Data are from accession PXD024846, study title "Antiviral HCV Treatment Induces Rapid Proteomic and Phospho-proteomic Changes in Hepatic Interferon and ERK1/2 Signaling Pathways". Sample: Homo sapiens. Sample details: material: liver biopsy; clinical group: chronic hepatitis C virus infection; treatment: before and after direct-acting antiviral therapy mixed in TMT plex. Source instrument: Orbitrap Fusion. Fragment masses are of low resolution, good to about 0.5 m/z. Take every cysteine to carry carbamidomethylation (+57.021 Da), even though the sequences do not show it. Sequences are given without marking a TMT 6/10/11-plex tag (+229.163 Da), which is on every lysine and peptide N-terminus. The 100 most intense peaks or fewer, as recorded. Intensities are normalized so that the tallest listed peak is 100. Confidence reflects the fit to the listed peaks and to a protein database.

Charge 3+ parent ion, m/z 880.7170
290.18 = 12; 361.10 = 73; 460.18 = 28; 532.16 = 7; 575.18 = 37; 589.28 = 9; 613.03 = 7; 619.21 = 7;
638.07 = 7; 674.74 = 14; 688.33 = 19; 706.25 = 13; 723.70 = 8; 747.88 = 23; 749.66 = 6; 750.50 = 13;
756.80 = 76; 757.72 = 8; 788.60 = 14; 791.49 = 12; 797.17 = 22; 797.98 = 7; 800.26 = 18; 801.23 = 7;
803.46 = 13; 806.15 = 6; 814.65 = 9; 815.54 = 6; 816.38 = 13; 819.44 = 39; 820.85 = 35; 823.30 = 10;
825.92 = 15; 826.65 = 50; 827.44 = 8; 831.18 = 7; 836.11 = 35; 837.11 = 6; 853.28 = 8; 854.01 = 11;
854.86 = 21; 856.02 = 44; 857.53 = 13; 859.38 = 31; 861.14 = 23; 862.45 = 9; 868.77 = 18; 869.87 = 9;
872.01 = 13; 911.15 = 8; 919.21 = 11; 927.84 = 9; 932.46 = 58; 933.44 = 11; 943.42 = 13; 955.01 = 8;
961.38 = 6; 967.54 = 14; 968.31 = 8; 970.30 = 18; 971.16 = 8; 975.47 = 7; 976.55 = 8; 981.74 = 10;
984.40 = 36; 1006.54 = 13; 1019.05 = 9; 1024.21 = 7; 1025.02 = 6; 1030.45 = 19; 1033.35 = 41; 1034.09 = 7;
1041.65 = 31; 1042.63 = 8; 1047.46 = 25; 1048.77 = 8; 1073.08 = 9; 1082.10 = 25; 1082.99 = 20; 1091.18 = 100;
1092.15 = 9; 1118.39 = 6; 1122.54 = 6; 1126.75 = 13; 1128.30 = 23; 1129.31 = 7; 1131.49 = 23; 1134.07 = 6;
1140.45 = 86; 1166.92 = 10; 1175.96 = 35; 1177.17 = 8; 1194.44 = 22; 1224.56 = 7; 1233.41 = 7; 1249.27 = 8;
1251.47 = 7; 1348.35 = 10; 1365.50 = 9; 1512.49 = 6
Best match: SQSSSLLDM[+15.9949]GNM[+15.9949]SAS[+79.9663]DLDVADR (strong, 90%) or SQSSSLLDM[+15.9949]GNM[+15.9949]S[+79.9663]ASDLDVADR (very weak, 10%)
Elemental formula: C98[13C]4H172N28[15N]O46PS2
Calculated mass: 2639.1295 Da
Share of listed intensity explained: 61%
From protein: Exocyst complex component 1 (EXOC1, Q9NV70)
Organism: Homo sapiens
Peaks accounted for for the first candidate:
290.18 y2
361.10 y3
460.18 y4
575.18 y5
688.33 y6
803.46 y7
970.30 y8
1128.30 y10
638.07 y11(2+)
723.70 y13(2+)
797.17 y14(2+)
854.86 y15(2+)
532.16 b3
619.21 b4
706.25 b5
819.44 b6
932.46 b7
1047.46 b8
1194.44 b9
1251.47 b10
1365.50 b11
1512.49 b12
756.80 b12(2+)
800.26 b13(2+)
836.11 b14(2+)
1033.35 b17(2+)
1091.18 b18(2+)
1140.45 b19(2+)
1175.96 b20(2+)
943.42 y9-H3PO4
589.28 y11-H3PO4(2+)
862.45 y16-H3PO4(2+)
747.88 b12-H2O(2+)
927.84 b16-H3PO4(2+)
984.40 b17-H3PO4(2+)
1082.10 b18-H2O(2+)
1131.49 b19-H2O(2+)
1166.92 b20-H2O(2+)
1224.56 b21-H2O(2+)
1030.45 y10-H3PO4 or b8-NH3
933.44 b7 isotope
971.16 y8 isotope
1129.31 y10 isotope